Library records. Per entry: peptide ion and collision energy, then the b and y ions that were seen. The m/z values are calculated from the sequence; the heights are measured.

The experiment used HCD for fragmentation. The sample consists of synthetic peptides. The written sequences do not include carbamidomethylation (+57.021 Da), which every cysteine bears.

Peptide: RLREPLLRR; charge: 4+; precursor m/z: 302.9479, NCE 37
175.119 100 y1
213.650 39 b3²⁺
222.656 6 y3²⁺
270.192 28 b2
278.172 32 b4²⁺
279.198 12 y4²⁺
326.698 18 b5²⁺
327.724 31 y5²⁺
351.561 16 y8³⁺
383.240 14 b6²⁺
392.245 12 y6²⁺
426.294 5 b3
439.782 3 b7²⁺
444.304 5 y3
557.388 5 y4
654.441 2 y5

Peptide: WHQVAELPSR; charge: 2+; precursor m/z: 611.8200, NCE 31
175.119 5 y1
324.146 86 b2
359.204 11 y3
450.251 1 y8²⁺
452.204 25 b3
472.288 18 y4
518.780 54 y9²⁺
551.273 5 b4
601.330 7 y5
622.310 2 b5
672.367 32 y6
751.352 2 b6
771.436 46 y7
864.436 3 b7
899.495 100 y8
1036.553 5 y9

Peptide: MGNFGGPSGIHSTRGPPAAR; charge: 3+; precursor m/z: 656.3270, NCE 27
175.119 2 y1
189.069 4 b2
303.112 20 b3
450.181 6 b4
456.754 3 y9²⁺
507.202 3 b5
525.284 7 y10²⁺
610.336 5 y12²⁺
653.852 2 y13²⁺
702.379 35 y14²⁺
724.421 2 y7
730.889 37 y15²⁺
759.400 100 y16²⁺
832.934 25 y17²⁺
861.412 2 b18²⁺
889.956 5 y18²⁺
918.467 10 y19²⁺

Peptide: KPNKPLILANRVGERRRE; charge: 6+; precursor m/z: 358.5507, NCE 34
148.060 9 y1
206.126 7 y4³⁺
226.155 9 b2
304.162 9 y2
308.686 18 y4²⁺
340.198 36 b3
353.204 3 y8³⁺
401.718 4 y6²⁺
414.897 47 y10³⁺
452.592 100 y11³⁺
468.293 6 b4
490.287 62 y12³⁺
527.981 28 y13³⁺
560.332 31 y14³⁺
621.842 6 y10²⁺
678.384 4 y11²⁺
734.926 4 y12²⁺

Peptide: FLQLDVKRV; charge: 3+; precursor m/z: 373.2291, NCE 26
118.086 1 y1
201.645 7 y3²⁺
251.179 93 y4²⁺
261.160 16 b2
274.187 15 y2
308.692 13 y5²⁺
365.235 25 y6²⁺
389.218 11 b3
402.282 61 y3
429.264 60 y7²⁺
485.806 100 y8²⁺
501.351 27 y4
616.378 73 y5
729.462 83 y6
857.520 6 y7

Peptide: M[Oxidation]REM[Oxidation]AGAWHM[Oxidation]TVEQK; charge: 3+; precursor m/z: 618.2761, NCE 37
147.113 100 y1
275.171 62 y2
290.615 16 b4²⁺
304.144 4 b2
326.133 6 b5²⁺
354.644 7 b6²⁺
390.162 5 b7²⁺
404.214 41 y3
433.186 9 b3
444.716 39 y7²⁺
503.282 29 y4
551.732 73 b9²⁺
580.222 6 b4
604.330 43 y5
625.249 35 b10²⁺
675.773 38 b11²⁺
708.280 19 b6
725.307 7 b12²⁺
751.365 53 y6
779.317 80 b7
888.424 28 y7
965.397 86 b8
1102.456 10 b9

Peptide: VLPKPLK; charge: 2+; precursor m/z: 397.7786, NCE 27
147.113 6 y1
213.160 29 b2
243.176 1 y4²⁺
260.197 1 y2
291.702 48 y5²⁺
310.213 1 b3
348.244 9 y6²⁺
357.250 56 y3
438.307 1 b4
485.345 4 y4
535.360 1 b5
582.397 100 y5
648.444 1 b6
695.481 3 y6

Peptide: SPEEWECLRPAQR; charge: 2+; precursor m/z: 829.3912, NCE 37
175.119 100 y1
185.092 41 b2
314.135 40 b3
374.215 24 y3
443.177 33 b4
450.745 33 y7²⁺
471.267 78 y4
608.306 65 y9²⁺
1187.515 25 b9

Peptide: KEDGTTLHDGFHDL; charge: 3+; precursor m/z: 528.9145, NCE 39
132.102 35 y1
247.129 41 y2
258.145 18 b2
373.172 16 b3
384.188 100 y3
420.685 34 y7²⁺
430.193 18 b4
441.719 13 b8²⁺
477.227 6 y8²⁺
499.233 23 b9²⁺
527.744 50 b10²⁺
527.751 50 y9²⁺
531.241 18 b5
531.256 18 y4
578.275 9 y10²⁺
588.278 47 y5
601.278 7 b11²⁺
632.289 19 b6
664.299 4 y12²⁺
703.305 40 y6
745.373 21 b7
840.363 48 y7
882.432 4 b8
953.448 10 y8
1054.480 10 b10
1054.495 10 y9
1201.548 3 b11

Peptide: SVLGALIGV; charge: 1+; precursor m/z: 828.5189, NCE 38
118.086 2 y1
175.108 15 y2
187.108 85 b2
288.192 16 y3
300.192 34 b3
357.213 64 b4
428.250 100 b5
541.334 18 b6

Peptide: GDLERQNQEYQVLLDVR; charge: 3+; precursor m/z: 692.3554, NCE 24
173.056 2 b2
175.119 6 y1
274.187 51 y2
286.140 4 b3
286.145 4 b5²⁺
308.195 3 y5²⁺
357.729 3 y6²⁺
389.214 26 y3
407.196 4 b7²⁺
415.182 3 b4
421.758 4 y7²⁺
471.225 17 b8²⁺
502.298 51 y4
503.290 18 y8²⁺
535.747 36 b9²⁺
571.283 6 b5
615.382 100 y5
617.278 25 b10²⁺
631.841 1 y10²⁺
681.308 43 b11²⁺
688.862 1 y11²⁺
699.342 8 b6
714.451 76 y6
730.842 34 b12²⁺
787.384 5 b13²⁺
813.385 9 b7
830.942 4 y13²⁺
842.509 44 y7
895.463 4 y14²⁺
901.439 1 b15²⁺
941.444 10 b8
952.005 2 y15²⁺
1005.573 23 y8
1070.486 27 b9
1134.615 6 y9
1233.549 11 b10
1262.674 1 y10
1361.608 5 b11
1460.676 2 b12

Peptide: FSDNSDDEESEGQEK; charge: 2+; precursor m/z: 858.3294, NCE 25
147.113 27 y1
235.108 39 b2
276.155 28 y2
461.235 75 y4
464.178 44 b4
551.210 34 b5
590.278 44 y5
677.310 100 y6
683.766 16 y12²⁺
741.279 22 y13²⁺
781.263 18 b7
784.795 34 y14²⁺
806.353 65 y7
910.306 18 b8
935.395 55 y8
1039.349 21 b9
1050.422 59 y9
1165.449 98 y10
1252.481 79 y11
1481.551 42 y13

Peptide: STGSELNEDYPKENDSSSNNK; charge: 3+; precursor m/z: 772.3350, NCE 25
147.113 4 y1
189.087 30 b2
246.108 6 b3
333.140 5 b4
561.755 8 y10²⁺
610.281 22 y11²⁺
636.295 8 y6
691.813 15 y12²⁺
749.326 8 y13²⁺
751.322 10 y7
813.848 14 y14²⁺
870.869 48 y15²⁺
927.411 40 y16²⁺
991.932 26 y17²⁺
1035.448 18 y18²⁺
1063.959 100 y19²⁺